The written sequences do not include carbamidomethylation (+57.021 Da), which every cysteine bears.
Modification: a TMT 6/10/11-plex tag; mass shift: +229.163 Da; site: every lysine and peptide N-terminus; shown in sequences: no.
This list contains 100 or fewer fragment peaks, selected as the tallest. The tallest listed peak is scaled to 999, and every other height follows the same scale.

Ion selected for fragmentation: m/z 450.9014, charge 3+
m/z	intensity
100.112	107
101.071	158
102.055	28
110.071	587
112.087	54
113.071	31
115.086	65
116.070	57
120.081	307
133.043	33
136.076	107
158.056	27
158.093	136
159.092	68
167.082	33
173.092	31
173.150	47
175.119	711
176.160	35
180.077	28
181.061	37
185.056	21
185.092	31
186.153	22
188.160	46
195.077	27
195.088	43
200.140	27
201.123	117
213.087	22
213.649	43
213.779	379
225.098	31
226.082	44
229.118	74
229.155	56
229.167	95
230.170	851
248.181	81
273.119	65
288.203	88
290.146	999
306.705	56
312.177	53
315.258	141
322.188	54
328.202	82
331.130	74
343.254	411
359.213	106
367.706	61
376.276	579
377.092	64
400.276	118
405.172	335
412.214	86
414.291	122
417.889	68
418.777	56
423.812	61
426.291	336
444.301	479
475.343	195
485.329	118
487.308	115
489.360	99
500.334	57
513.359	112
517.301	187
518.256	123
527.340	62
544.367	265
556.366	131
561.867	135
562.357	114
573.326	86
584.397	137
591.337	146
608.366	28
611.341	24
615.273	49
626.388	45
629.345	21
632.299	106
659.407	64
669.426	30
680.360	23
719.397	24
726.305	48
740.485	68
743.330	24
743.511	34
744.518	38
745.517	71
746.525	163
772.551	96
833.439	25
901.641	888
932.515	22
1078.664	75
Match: ITM[Oxidation]QNLN[Deamidated]DR
ID confidence: 50%
Next best: LTM[Oxidation]QNLN[Deamidated]DR - 50%
Observed mass: 1349.682 Da
What each peak is under the best match: y_2 at 290.146; intact tag at 230.170; y_1 at 175.119; b_2 at 444.301; b_1 at 343.254; b_2-H2O at 426.291; y_3 at 405.172; imm. Q at 101.071; b_3 at 591.337; a_1 at 315.258; y_1-NH3 at 158.093; y_4 at 518.256; y_5 at 632.299; b_3-H2O at 573.326; y_2-NH3 at 273.119; b_3-CH4SO at 527.340; imm. R-NH3 at 112.087; y_5-NH3 at 615.273; b_5 at 833.439; b_4 at 719.397; y_6-NH3 at 743.330

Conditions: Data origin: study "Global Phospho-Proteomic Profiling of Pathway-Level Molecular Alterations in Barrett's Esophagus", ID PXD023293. The sample was sourced from Homo sapiens. Sample conditions: material: esophageal biopsy; multiplexed: Barrett's esophagus, paired adjacent normal and non-Barrett's control biopsies. Proteins were proteolysed with trypsin. Measurements were performed with Q Exactive HF-X as the instrument. The software merged each recognised isotope cluster into one peak at charge 1.